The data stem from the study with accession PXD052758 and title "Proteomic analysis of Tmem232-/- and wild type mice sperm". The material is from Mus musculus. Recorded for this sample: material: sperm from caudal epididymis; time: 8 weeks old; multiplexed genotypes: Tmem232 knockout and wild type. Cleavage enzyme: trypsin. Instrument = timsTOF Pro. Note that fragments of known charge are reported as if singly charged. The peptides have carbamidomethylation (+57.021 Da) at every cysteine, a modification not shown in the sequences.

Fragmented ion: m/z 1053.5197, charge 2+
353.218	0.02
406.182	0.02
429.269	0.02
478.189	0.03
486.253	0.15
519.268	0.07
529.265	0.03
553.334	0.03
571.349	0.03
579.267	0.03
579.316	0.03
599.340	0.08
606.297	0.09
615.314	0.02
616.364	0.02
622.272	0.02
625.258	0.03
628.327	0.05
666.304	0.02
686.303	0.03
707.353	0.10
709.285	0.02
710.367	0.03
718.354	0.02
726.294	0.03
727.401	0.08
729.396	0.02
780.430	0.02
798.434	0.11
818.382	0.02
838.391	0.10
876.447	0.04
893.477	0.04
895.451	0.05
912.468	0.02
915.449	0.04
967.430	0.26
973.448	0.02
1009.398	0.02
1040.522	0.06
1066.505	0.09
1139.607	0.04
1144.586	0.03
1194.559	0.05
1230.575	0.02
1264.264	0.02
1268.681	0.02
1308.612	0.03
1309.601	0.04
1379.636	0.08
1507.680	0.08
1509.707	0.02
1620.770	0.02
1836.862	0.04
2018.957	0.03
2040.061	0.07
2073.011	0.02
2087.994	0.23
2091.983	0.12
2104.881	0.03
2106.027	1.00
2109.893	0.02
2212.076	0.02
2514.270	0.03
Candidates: {"LGVTDLQANQVEMTSLCAR": 0.99}
Formula: C86H148N26O31S2; Theoretical neutral mass: 2105.0245 Da; Error: +0.2 ppm; Intensity explained: 66%; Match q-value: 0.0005; Organism: Mus musculus; Measured neutral mass: 2105.025 Da; Order not shown by the fragments: L1-V3, T4-D5, C17-R19
Fragment assignments:
406.182 → y3
519.268 → y4
606.297 → y5
707.353 → y6
838.391 → y7
967.430 → y8
1066.505 → y9
1194.559 → y10
1308.612 → y11
1379.636 → y12
1507.680 → y13
1620.770 → y14
1836.862 → y16
486.253 → b5
599.340 → b6
727.401 → b7
798.434 → b8
912.468 → b9
1040.522 → b10
1139.607 → b11
353.218 → b4-18
710.367 → b7-17
780.430 → b8-18
895.451 → b9-17
2106.027 → precursor